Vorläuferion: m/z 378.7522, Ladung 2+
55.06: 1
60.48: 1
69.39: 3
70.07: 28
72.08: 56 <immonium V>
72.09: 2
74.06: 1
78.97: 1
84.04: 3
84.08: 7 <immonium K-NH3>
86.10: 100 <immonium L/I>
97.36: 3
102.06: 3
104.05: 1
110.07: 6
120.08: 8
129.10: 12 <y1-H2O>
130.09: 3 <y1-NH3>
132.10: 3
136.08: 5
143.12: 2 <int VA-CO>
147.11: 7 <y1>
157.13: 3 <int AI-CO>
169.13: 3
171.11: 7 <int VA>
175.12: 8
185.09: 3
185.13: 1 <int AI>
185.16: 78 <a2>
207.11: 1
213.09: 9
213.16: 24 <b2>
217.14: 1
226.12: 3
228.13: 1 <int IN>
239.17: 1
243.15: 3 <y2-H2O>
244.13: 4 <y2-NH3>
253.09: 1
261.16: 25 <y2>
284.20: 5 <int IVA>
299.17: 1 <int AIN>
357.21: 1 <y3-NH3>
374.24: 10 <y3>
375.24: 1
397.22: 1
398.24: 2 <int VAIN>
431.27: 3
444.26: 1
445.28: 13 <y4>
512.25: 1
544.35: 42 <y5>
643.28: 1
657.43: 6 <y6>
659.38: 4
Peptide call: VIVAINK
Conf.: 99%
Molecular formula: C35H65N9O9 | Calculated mass: 755.4905 Da | Explained intensity: 79% | Cleavages seen: 6 of 6

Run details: The sample was prepared from Paracoccus denitrificans SD1. Sample details: material: cells. Protease for the digest: trypsin. Acquired on Orbitrap Exploris 480 with HCD.